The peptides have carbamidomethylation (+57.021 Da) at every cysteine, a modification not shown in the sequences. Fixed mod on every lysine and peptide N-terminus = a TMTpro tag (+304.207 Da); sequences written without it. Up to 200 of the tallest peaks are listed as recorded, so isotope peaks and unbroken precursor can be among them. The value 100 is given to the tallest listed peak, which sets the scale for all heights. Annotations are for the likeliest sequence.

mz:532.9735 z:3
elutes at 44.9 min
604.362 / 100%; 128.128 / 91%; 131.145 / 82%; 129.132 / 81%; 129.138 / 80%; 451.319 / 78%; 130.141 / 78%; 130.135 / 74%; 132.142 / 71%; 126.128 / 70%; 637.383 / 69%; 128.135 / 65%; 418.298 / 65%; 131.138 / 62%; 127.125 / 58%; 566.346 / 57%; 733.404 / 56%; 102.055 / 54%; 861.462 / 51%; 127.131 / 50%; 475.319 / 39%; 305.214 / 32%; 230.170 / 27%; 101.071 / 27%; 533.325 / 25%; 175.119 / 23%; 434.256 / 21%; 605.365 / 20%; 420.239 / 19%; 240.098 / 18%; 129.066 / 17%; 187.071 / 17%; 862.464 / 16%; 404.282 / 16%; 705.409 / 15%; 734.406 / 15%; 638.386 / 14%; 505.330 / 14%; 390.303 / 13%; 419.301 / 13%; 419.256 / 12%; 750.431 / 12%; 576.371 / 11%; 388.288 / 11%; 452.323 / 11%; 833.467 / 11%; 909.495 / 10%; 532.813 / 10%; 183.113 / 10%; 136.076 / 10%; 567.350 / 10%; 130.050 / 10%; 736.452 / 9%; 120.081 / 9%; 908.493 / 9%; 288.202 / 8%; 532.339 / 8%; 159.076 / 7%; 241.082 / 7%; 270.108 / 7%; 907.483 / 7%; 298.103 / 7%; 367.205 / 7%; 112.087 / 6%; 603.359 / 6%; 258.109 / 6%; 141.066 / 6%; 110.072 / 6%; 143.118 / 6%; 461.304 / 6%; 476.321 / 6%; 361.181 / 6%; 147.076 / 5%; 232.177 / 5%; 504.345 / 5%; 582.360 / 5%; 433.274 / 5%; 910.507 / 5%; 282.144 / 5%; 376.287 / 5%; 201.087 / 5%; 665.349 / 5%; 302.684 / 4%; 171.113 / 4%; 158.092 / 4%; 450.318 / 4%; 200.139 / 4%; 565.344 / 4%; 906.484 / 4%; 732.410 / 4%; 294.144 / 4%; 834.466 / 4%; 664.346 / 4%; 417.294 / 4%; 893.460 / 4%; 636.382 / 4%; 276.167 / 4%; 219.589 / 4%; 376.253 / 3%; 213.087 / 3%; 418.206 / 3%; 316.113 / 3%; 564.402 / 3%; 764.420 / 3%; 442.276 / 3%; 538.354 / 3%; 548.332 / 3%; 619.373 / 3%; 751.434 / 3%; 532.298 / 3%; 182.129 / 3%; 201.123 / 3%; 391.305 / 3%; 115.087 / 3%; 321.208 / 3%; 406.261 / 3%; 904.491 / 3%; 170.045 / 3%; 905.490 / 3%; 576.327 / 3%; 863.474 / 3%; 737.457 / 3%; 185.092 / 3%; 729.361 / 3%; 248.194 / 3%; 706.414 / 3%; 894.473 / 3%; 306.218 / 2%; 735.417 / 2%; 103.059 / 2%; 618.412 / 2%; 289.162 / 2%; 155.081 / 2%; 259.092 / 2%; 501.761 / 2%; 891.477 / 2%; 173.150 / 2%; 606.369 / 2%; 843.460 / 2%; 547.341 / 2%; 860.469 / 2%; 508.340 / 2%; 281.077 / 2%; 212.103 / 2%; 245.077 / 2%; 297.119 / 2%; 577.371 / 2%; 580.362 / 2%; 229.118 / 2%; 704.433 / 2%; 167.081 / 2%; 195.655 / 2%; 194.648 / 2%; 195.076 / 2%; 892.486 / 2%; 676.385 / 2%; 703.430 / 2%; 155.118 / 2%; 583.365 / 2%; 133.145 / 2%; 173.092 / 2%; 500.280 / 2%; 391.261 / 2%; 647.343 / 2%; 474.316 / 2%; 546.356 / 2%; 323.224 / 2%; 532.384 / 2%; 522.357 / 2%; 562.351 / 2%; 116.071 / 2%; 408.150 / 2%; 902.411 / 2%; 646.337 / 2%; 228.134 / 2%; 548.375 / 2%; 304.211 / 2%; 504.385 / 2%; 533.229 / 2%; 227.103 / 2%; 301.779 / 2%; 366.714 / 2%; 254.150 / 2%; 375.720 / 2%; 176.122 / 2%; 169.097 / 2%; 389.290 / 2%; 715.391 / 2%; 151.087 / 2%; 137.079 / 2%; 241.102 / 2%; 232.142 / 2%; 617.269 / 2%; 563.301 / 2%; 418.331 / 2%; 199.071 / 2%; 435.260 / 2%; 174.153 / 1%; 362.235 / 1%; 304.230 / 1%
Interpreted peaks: 604.362 (b3), 128.128 (reporter), 131.145 (reporter), 129.132 (reporter), 129.138 (reporter), 451.319 (y1), 130.141 (reporter), 130.135 (reporter), 132.142 (reporter), 126.128 (reporter), 637.383 (y3), 128.135 (reporter), 418.298 (b1), 131.138 (reporter), 127.125 (reporter), 566.346 (y2), 733.404 (b4), 102.055 (immonium E), 861.462 (b5), 127.131 (reporter), 475.319 (b2), 305.214 (tag ion), 101.071 (immonium Q), 605.365 (b3 iso1), 240.098 (int EQ-H2O), 187.071 (int GE), 862.464 (b5 iso1), 705.409 (a4), 734.406 (b4 iso1), 638.386 (y3 iso1), 390.303 (a1), 419.301 (b1 iso1), 576.371 (a3), 452.323 (y1 iso1), 833.467 (a5), 567.350 (y2 iso1), 736.452 (y4), 159.076 (int GE-CO), 241.082 (int EE-H2O), 298.103 (int GEE-H2O), 258.109 (int EQ), 143.118 (int VA-CO), 476.321 (b2 iso1), 171.113 (int VA), 200.139 (int QV-CO), 834.466 (a5 iso1), 316.113 (int GEE), 548.332 (y2-H2O), 619.373 (y3-H2O), 391.305 (a1 iso1), 863.474 (b5 iso2), 737.457 (y4 iso1), 706.414 (a4 iso1), 306.218 (tag ion iso1), 103.059 (immonium E iso1), 259.092 (int EE), 606.369 (b3 iso2), 843.460 (b5-H2O), 577.371 (a3 iso1), 133.145 (reporter), 228.134 (int QV), 715.391 (b4-H2O), 241.102 (int EQ-H2O iso1)
Likeliest peptide: IGEEQVADK - 99%
Mass error: -1.8 ppm
Precursor neutral mass: 1595.899 Da

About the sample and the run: The sample under study is from Arabidopsis thaliana. The study asks how autophagy contributes to acquired thermotolerance in Arabidopsis lacking the HSP70 co-chaperone FES1a. atg7 and atg7 fes1a seedlings were heat-acclimated, exposed to lethal heat stress and allowed to recover for 24 h, with unstressed seedlings as controls, in three biological replicates. Proteomes were compared by TMT quantitative proteomics. Sample conditions: material: seedlings; medium: MS solid medium. The proteins had been digested by trypsin. Instrument: Q Exactive HF, HCD.